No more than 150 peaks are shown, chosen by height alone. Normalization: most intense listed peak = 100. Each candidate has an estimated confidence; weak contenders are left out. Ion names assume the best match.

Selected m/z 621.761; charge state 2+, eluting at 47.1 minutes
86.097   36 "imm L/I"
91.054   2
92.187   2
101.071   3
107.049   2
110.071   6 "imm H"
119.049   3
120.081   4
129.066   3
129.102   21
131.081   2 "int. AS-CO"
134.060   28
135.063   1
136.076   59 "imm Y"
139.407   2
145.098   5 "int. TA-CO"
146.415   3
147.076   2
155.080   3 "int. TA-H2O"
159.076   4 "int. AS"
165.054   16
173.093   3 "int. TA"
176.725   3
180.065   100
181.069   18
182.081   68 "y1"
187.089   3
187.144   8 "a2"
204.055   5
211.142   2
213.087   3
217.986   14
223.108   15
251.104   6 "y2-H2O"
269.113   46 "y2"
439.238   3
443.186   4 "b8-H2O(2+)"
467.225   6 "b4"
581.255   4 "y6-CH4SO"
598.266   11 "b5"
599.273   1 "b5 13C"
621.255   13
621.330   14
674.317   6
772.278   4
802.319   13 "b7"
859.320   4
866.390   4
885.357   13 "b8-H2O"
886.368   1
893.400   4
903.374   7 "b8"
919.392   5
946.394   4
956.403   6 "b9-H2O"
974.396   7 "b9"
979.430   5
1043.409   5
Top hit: LTDHMGM[Oxidation]TASY
Chance of being right: 85%
Could also be: LTDHM[Oxidation]GMTASY (prob. 15%)
The peaks do not settle the modification site.
Chemical formula: C51H79N13O19S2; Calculated mass: 1241.5057 Da; Share of listed intensity explained: 49%; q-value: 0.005

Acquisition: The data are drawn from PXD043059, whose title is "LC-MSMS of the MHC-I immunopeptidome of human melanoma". The sample is from Homo sapiens. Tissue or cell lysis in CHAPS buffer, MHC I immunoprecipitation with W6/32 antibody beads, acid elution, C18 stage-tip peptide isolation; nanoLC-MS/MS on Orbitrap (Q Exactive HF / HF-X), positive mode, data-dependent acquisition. Experimental condition: extract: MHC class I immunoprecipitated peptides. Data were acquired on peptides that had not been treated with a protease.